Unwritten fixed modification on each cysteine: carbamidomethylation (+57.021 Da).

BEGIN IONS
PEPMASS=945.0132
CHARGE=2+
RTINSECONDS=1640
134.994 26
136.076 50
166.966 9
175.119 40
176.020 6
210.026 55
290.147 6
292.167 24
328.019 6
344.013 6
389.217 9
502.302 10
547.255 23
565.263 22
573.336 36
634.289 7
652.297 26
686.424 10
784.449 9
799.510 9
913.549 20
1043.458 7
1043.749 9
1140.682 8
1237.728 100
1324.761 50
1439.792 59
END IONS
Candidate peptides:
- TGYKDSPNLNLIALVDR [high]
Mods: none; Chemical formula: C83H137N23O27; Share of listed intensity explained: 81%; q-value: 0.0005; Stretches of unproven order: T1-Y3, N8-L9
Ion assignments:
mz,ion
175.119,y1+
290.147,y2+
389.217,y3+
502.302,y4+
573.336,y5+
686.424,y6+
799.510,y7+
913.549,y8+
1140.682,y10+
1237.728,y11+
1324.761,y12+
1439.792,y13+
784.449,y14++
565.263,b5+
652.297,b6+
547.255,b5-H2O+
634.289,b6-H2O+
292.167,int YK
136.076,Y immonium

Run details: Protein cleavage by trypsin. Spectra were acquired by HCD fragmentation; the instrument was Q Exactive HF.